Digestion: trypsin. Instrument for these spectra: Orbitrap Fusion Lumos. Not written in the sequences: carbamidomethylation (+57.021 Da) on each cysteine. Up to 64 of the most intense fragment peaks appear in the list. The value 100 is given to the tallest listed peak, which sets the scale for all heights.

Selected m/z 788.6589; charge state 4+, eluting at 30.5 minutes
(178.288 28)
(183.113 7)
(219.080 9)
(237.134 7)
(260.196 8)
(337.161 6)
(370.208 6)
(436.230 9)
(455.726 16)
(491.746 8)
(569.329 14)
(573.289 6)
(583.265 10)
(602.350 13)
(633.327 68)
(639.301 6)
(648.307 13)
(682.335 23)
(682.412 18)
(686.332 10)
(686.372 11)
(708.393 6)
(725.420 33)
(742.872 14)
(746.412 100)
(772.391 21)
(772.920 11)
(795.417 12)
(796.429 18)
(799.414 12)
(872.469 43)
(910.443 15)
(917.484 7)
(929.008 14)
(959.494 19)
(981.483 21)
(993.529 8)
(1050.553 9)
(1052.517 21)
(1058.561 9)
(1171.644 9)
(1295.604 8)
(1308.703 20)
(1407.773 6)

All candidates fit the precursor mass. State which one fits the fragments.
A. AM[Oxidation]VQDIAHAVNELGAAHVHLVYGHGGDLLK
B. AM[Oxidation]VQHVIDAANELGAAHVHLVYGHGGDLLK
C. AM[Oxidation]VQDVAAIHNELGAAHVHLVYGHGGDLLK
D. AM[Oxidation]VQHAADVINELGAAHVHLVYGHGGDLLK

B fits best.

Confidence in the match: very high
Matched peaks:
ion	m/z
b2	219.080
HV internal	237.134
y2	260.196
GAAH internal	337.161
y7++	370.208
b8++	455.726
b5	583.265
y6	602.350
b12-H2O++	639.301
b12++	648.307
b6	682.335
y14++	772.920
b7	795.417
y8	796.429
y17++	872.469
b8	910.443
b9-CH4SO	917.484
y18++	929.008
y9	959.494
b9	981.483
y19++	993.529
y20++	1050.553
b10	1052.517
y10	1058.561
y11	1171.644
b12	1295.604
y12	1308.703
y13	1407.773